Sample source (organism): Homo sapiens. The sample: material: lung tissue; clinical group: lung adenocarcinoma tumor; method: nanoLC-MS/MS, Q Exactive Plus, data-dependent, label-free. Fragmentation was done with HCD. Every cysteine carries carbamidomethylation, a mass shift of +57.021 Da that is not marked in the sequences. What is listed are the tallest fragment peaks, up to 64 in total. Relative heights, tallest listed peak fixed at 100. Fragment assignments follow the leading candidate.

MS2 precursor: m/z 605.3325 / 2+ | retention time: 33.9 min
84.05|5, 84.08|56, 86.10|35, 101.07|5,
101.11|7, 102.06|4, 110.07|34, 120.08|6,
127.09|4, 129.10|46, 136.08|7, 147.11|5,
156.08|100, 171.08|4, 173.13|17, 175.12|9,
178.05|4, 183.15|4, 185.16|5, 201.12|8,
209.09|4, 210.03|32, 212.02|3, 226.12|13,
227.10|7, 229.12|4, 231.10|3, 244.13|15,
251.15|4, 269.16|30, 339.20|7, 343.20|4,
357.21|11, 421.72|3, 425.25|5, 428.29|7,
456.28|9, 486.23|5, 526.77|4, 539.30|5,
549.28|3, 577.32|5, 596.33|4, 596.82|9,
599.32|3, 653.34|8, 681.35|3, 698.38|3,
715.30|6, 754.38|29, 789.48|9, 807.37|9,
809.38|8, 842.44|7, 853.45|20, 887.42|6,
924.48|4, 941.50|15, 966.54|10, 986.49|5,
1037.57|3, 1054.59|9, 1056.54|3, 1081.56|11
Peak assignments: 84.08 Imm-K-NH3, 86.10 Imm-L/I, 101.11 a1+, 110.07 Imm-H, 156.08 y1+, 173.13 int. VT-CO, 201.12 int. VT, 226.12 b2-H2O+, 227.10 b2-NH3+, 229.12 int. DI, 244.13 b2+, 251.15 y2-H2O+, 269.16 y2+, 339.20 b3-H2O+, 357.21 b3+, 421.72 b8++, 425.25 y4+, 428.29 a4+, 456.28 b4+, 539.30 y5+, 596.33 p-H2O++, 596.82 p-NH3++, 653.34 y6+, 754.38 y7+, 842.44 b8+, 853.45 y8+, 924.48 b9-NH3+, 941.50 b9+, 966.54 y9+, 1037.57 b10-NH3+, 1054.59 b10+, 1081.56 y10+
Candidate peptides:
* KDIVTNNGVIH (very strong, 99%)
Mods: none | Chemical formula: C52H88N16O17 | Monoisotopic mass: 1208.6513 Da | Intensity explained: 69% | Bond coverage: 10 of 10 | From protein: Periostin (POSTN, Q15063) | Taxon: Homo sapiens | Measured neutral mass: 1208.650 Da